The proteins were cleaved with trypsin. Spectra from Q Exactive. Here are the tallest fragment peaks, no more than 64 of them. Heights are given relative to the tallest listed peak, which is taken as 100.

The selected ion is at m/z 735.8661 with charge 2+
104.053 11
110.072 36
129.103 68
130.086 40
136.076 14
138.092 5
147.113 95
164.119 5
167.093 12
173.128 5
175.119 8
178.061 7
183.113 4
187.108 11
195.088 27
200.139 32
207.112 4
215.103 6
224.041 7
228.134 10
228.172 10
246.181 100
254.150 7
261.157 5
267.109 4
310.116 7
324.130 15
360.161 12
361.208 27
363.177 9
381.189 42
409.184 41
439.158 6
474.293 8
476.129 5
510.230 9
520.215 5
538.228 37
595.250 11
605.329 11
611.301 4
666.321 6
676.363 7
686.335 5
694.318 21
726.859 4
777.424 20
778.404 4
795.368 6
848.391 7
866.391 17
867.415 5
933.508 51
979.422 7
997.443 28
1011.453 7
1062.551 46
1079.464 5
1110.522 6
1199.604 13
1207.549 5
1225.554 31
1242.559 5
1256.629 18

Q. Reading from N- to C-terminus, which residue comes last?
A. Lysine (K).

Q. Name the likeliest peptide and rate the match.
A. VDGHEGVTAMIDVK (99%)

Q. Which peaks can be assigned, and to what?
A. M immonium (104.05), H immonium (110.07), y1-H2O (129.10), y1-NH3 (130.09), y1 (147.11), int GH-CO (167.09), a2 (187.11), int GH (195.09), b2 (215.10), y2-H2O (228.17), y2 (246.18), int HE (267.11), int DGH (310.12), int GHE (324.13), int MID (360.16), y3 (361.21), a4 (381.19), b4 (409.18), int DGHE (439.16), y4 (474.29), a5 (510.23), b5-H2O (520.22), b5 (538.23), b6 (595.25), y5 (605.33), a7 (666.32), y6 (676.36), y13++ (686.34), b7 (694.32), precursor-H2O++ (726.86), y7 (777.42), b8 (795.37), b9-H2O (848.39), b9 (866.39), y9 (933.51), b10-H2O (979.42), b10 (997.44), y10 (1062.55), b11 (1110.52), y11 (1199.60), b12-H2O (1207.55), b12 (1225.55), y12 (1256.63)